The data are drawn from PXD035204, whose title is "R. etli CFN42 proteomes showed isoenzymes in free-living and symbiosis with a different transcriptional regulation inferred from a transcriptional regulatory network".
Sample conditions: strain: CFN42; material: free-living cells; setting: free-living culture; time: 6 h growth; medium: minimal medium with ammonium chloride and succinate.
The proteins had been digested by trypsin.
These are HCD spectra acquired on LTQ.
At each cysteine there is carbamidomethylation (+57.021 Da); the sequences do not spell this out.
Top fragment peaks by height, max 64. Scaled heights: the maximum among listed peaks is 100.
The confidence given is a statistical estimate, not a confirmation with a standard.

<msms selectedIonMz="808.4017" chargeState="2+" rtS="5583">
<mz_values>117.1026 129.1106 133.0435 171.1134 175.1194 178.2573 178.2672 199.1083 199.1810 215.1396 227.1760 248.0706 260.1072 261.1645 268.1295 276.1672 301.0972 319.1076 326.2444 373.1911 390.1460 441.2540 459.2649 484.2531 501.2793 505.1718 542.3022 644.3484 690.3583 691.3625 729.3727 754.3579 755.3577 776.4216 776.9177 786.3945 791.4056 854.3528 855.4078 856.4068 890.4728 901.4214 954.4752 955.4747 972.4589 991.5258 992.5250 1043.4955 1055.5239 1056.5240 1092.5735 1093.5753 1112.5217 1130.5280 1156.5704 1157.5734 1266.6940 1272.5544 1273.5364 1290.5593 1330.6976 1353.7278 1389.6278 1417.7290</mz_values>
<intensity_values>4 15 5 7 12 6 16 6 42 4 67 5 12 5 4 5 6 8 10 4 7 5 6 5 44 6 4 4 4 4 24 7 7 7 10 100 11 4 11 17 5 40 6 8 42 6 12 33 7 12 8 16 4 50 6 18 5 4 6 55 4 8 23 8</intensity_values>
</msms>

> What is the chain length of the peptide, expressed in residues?
Number of residues: 15.

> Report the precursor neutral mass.
1614.789 Da, found by subtracting 1.00728 from the m/z and multiplying the difference by 2.

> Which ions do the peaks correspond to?
175.1194 -> y1 +R; 276.1672 -> y2 +T; 501.2793 -> y4 +PQ; 729.3727 -> y6 +PM; 786.3945 -> y7 +G; 901.4214 -> y8 +D; 972.4589 -> y9 +A; 1043.4955 -> y10 +A; 1130.5280 -> y11 +S; 1290.5593 -> y12 +C; 1389.6278 -> y13 +V; 227.1760 -> b2 +IL; 326.2444 -> b3 +V; 644.3484 -> b6 +CSA; 484.2531 -> y4-17; 1112.5217 -> y11-18; 1272.5544 -> y12-18; 1273.5364 -> y12-17; 199.1810 -> a2; 248.0706 -> int CS; 260.1072 -> int VC; 301.0972 -> int CSA-18; 319.1076 -> int CSA; 373.1911 -> int LVC; 390.1460 -> int CSAA; 133.0435 -> imm. C(cam)

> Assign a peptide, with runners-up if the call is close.
ILVCSAADGPMPQTR (prob. 0.99)

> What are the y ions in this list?
y1, y2, y4, y6, y7, y8, y9, y10, y11, y12 and y13.

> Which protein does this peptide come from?
Elongation factor Tu 2 (tuf2, Q2K9L8), residues 98 to 112 (not unique: other genes encoding it, 1).

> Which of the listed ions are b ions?
b2, b3 and b6.